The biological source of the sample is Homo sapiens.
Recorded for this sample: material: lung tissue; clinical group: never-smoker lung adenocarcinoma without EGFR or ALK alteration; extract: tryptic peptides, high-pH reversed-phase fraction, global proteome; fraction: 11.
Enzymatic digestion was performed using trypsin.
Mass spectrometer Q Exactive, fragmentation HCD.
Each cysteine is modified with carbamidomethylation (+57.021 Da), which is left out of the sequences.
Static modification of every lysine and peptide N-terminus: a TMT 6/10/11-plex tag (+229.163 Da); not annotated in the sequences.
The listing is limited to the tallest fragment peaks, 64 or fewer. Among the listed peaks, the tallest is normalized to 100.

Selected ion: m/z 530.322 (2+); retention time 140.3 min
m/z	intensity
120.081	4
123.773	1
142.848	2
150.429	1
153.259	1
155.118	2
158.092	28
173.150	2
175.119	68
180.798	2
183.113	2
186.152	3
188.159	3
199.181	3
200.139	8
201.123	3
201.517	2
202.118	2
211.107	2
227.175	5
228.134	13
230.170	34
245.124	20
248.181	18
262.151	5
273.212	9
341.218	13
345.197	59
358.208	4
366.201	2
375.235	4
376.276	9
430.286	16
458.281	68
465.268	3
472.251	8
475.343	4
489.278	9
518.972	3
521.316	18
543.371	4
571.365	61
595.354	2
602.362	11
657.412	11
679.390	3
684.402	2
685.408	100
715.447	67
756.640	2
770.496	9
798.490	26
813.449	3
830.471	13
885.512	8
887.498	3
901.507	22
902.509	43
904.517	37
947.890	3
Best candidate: DLLNLSR
Estimated confidence: confident
Modified residues: only the fixed ones
Monoisotopic mass: 1058.6287 Da
Matched intensity: 76%
Bond coverage: 6 of 6
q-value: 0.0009
From protein: Proline-serine-threonine phosphatase-interacting protein 2 (PSTPIP2, Q9H939)
Protein positions: 55-61
Residues the ladder does not order: none
Fragment assignments: 685.41 b4 | 175.12 y1 | 458.28 b2 | 715.45 y6 | 571.37 b3 | 345.20 b1 | 230.17 intact tag | 158.09 y1-17 | 798.49 b5 | 245.12 y2-17 | 521.32 p-18(2+) | 430.29 a2 | 341.22 LLN internal | 228.13 LN internal | 657.41 a4 | 602.36 y5 | 770.50 a5 | 489.28 y4 | 200.14 LN-28 internal | 472.25 y4-17 | 262.15 y2 | 227.18 LL internal | 375.24 y3 | 543.37 a3 | 358.21 y3-17 | 201.12 LS internal | 199.18 LL-28 internal | 183.11 LS-18 internal